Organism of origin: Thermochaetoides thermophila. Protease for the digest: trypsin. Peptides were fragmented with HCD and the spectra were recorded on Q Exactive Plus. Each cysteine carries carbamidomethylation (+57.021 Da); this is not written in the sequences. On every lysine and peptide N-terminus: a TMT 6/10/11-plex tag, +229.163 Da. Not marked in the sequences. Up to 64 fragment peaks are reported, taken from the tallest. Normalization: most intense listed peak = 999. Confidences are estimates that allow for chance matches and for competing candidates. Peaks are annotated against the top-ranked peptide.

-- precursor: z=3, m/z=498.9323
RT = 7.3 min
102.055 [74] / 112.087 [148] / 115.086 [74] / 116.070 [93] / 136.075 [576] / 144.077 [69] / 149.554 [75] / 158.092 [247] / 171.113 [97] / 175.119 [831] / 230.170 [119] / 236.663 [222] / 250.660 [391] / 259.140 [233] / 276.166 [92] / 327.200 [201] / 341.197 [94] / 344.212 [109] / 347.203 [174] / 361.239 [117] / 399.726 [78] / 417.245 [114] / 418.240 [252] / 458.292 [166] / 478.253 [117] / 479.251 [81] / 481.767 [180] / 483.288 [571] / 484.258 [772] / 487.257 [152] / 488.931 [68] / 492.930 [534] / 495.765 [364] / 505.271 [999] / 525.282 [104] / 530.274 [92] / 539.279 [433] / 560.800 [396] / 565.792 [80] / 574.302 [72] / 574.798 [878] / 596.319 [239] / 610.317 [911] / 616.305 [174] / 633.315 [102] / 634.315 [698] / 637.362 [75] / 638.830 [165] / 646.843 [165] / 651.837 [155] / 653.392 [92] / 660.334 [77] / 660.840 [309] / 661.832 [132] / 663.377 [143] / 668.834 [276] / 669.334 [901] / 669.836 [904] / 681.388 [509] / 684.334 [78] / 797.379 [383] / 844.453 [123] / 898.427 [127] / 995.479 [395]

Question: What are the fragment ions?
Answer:
| m/z | ion |
|---|---|
| 175.12 | y1 +R |
| 276.17 | y2 +T |
| 347.20 | y3 +A |
| 418.24 | y4 +A |
| 505.27 | y5 +S |
| 634.32 | y6 +E |
| 797.38 | y7 +Y |
| 898.43 | y8 +T |
| 995.48 | y9 +P |
| 344.21 | b1 +N |
| 250.66 | b2++ +R |
| 495.77 | b6++ |
| 539.28 | b7++ +S |
| 574.80 | b8++ +A |
| 610.32 | b9++ +A |
| 660.84 | b10++ +T |
| 158.09 | y1-NH3 |
| 259.14 | y2-NH3 |
| 487.26 | y5-H2O |
| 616.31 | y6-H2O |
| 483.29 | b2-NH3 |
| 681.39 | b4-NH3 |
| 341.20 | b4-NH3++ |
| 844.45 | b5-NH3 |
| 530.27 | b7-H2O++ |
| 565.79 | b8-H2O++ |
| 651.84 | b10-H2O++ |
| 492.93 | p-H2O+++ |
| 102.06 | Imm-E |
| 112.09 | Imm-R-NH3 |
| 136.08 | Imm-Y |
| 230.17 | intact tag |

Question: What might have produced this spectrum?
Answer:
1. NRPTYESAATR - 0.99

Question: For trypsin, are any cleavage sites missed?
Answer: Missed cleavages: none.

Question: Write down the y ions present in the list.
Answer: y1, y2, y3, y4, y5, y6, y7, y8 and y9.

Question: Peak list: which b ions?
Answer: b1, b2, b6, b7, b8, b9 and b10.

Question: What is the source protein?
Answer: Carnitine O-acetyltransferase, mitochondrial (CTHT_0034140, G0S646, Chaetomium thermophilum), residues 435 to 445.